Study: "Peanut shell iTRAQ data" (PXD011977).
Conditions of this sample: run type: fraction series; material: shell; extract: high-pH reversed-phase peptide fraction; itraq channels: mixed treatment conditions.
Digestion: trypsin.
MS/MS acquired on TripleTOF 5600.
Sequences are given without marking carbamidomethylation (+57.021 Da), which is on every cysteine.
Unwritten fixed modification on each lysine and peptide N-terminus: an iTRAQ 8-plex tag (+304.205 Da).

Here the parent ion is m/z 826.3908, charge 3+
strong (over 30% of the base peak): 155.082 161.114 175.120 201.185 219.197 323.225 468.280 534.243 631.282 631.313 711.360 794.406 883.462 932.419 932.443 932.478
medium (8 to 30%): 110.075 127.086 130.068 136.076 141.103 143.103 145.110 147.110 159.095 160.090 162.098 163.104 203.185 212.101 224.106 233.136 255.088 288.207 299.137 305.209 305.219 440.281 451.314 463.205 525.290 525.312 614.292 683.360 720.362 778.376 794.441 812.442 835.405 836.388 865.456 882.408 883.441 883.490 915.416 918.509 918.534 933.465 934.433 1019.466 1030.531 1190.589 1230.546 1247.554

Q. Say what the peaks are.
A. {"y1 +R": 175.120, "y4 +ACG": 463.205, "y5 +A": 534.243, "y7 +FP": 778.376, "y9 +PG": 932.443, "y10 +S": 1019.466, "y12 +PN": 1230.546, "b1 +Y": 468.280, "b2 +G": 525.290, "b5 +WTA": 883.462, "b6 +F": 1030.531, "y9-17": 915.416, "b4-18": 794.406, "b5-18": 865.456, "a1": 440.281, "PNS internal": 299.137, "immonium Y": 136.076}

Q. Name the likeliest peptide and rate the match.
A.
  YGWTAFCGPNSPGFPAACGR, probability 99%

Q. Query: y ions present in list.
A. y1, y4, y5, y7, y9, y10 and y12.